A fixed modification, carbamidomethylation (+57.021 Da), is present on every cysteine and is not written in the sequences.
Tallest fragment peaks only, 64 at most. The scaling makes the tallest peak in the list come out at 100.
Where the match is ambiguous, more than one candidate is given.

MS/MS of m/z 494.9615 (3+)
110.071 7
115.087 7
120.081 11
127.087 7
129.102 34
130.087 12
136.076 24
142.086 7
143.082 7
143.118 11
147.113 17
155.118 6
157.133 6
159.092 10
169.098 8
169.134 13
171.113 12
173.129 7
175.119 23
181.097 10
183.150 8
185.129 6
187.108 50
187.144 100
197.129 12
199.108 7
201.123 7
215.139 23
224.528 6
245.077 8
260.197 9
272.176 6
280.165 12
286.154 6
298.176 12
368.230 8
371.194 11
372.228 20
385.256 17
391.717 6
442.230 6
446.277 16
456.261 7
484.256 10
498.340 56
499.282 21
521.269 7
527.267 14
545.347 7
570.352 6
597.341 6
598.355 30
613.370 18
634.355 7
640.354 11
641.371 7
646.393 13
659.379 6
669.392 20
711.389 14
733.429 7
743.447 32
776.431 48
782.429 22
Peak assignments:
129.102	y(1)-H2O
743.447	y(6)
598.355	b(6)
499.282	b(5)
372.228	y(6)^2+
669.392	b(7)
147.113	y(1)
446.277	y(3)
646.393	y(5)
130.087	y(1)-NH3
280.165	int. PTV-H2O
298.176	int. PTV
371.194	int. VAAE
159.092	immonium W
484.256	int. PTVW
260.197	y(2)
545.347	y(4)
597.341	int. PTVWL
Hits:
* KVAAEVAAPTVWLK (prob. 0.99)
Mods: none; Monoisotopic mass: 1481.8606 Da; Precursor mass error: +1.4 ppm; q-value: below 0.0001; Source protein: GNAT family N-acetyltransferase (OGH68_24725, A0ABY6IBI6); Residues: 58-71; Taxon: Streptomyces peucetius; Observed mass: 1481.863 Da; Order not fixed by the main ion series: K1-E5
Further peaks fit a co-eluting peptide: TLYDIPLR (2+, m/z 495.79): y(1) 175.119, b(2) 215.139, y(3) 385.256, y(4) 498.340, y(5) 613.370, y(6) 776.431

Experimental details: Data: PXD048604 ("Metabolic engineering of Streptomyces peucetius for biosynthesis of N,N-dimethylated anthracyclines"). The sample is from Streptomyces peucetius subsp. caesius. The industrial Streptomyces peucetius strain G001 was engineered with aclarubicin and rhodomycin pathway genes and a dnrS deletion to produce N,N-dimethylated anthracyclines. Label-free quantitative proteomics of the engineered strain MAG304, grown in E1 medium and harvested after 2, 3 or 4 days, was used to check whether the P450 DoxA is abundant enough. The peptides result from digestion with trypsin. MS2 spectra: HCD, acquired on Q Exactive HF.